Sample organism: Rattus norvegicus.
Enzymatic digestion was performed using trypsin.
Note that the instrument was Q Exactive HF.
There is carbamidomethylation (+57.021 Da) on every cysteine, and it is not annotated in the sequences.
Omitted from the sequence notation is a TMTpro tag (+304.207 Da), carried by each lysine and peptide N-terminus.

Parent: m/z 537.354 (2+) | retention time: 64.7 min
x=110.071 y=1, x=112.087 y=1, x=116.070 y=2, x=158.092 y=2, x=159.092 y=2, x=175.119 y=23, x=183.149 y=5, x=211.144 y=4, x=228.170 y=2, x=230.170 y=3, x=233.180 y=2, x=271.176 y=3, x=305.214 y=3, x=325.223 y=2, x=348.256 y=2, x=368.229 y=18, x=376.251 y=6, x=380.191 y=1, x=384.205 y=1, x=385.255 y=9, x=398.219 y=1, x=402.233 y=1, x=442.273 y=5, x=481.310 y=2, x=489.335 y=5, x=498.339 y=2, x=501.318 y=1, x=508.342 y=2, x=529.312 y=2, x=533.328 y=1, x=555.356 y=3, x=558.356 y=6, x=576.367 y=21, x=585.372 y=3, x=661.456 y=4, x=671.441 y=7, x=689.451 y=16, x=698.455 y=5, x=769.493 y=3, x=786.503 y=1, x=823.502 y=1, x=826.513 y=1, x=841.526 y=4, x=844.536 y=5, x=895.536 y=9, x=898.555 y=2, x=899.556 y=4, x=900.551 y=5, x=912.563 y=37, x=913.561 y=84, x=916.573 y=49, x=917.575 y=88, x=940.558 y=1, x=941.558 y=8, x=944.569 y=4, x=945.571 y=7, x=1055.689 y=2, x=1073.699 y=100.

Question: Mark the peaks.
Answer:
y1 +R	175.119
y3 +PL	385.255
y4 +I	498.339
y5 +S	585.372
y6 +L	698.455
b1 +A	376.251
b2 +L	489.335
b3 +S	576.367
b4 +I	689.451
b5 +P	786.503
y1-NH3	158.092
y2-NH3	271.176
y3-NH3	368.229
y4-NH3	481.310
b3-H2O	558.356
b4-H2O	671.441
a1	348.256
a4	661.456
precursor	1073.699
immonium R-NH3	112.087
tag ion	305.214

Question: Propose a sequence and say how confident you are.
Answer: ALSIPLR (confidence 99%)